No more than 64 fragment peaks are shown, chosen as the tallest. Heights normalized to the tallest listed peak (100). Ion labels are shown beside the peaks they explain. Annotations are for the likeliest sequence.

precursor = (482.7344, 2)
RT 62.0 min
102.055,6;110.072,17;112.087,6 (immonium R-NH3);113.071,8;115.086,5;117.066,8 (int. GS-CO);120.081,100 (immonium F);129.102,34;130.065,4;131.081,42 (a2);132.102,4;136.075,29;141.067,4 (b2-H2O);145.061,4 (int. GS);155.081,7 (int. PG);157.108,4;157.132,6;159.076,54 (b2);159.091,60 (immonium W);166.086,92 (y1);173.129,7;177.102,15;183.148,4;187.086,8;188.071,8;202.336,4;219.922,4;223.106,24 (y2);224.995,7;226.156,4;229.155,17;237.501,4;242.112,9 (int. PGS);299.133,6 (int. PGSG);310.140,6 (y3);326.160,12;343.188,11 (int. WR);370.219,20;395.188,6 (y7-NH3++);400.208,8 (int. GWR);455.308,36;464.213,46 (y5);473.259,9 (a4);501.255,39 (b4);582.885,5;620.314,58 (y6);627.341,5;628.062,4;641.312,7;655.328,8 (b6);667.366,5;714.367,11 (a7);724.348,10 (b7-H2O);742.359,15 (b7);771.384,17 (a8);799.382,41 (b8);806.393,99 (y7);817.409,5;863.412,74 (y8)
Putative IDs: {"TGWRPGSGF": "firm"}
Theoretical neutral mass: 963.4563 Da | Error: -2.1 ppm | Explained intensity: 75% | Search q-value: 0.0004 | Neutral mass: 963.454 Da | Order not shown by the fragments: P5-G6

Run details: The sample was taken from Homo sapiens. Experimental condition: material: prefrontal cortex, sarkosyl-insoluble filament extract; clinical group: FTLD-TDP type C; extract: sarkosyl-insoluble, chymotrypsin digest; fraction: 5. enzyme=chymotrypsin. The measurements used Q Exactive Plus as the mass spectrometer and HCD for fragmentation.